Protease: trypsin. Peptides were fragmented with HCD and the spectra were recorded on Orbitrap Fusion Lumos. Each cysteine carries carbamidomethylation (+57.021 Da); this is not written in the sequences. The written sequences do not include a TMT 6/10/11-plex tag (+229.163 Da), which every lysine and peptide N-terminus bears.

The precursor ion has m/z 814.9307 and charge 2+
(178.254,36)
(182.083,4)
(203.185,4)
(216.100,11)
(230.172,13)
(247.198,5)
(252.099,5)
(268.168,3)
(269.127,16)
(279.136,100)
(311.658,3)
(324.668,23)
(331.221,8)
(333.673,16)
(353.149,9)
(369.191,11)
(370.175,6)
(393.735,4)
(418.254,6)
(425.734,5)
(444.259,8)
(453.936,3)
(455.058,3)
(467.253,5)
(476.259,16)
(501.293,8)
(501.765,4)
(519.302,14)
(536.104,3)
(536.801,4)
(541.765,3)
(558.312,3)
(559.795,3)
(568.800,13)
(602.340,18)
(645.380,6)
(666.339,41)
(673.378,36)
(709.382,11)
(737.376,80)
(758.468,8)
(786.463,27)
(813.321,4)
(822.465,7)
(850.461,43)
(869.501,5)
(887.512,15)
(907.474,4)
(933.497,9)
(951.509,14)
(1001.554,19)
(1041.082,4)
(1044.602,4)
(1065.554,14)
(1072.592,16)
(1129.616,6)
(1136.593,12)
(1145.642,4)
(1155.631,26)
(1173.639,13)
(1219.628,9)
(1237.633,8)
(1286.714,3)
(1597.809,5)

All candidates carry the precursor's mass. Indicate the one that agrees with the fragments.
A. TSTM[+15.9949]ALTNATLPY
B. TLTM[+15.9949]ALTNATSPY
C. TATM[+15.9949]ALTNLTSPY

The answer is A.

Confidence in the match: 99%
Fragment matches: y1+ = 182.083; int TN = 216.100; tag ion = 230.172; y2+ = 279.136; b1+ = 331.221; b2+ = 418.254; b3-H2O+ = 501.293; b3+ = 519.302; b4-CH4SO+ = 602.340; b4+ = 666.339; b5-CH4SO+ = 673.378; a5+ = 709.382; b5+ = 737.376; b6-CH4SO+ = 786.463; a6+ = 822.465; b6+ = 850.461; b7-CH4SO+ = 887.512; b7-H2O+ = 933.497; b7+ = 951.509; b8-CH4SO+ = 1001.554; b8+ = 1065.554; b9-CH4SO+ = 1072.592; b9+ = 1136.593; b10-CH4SO+ = 1173.639; b10-H2O+ = 1219.628; b10+ = 1237.633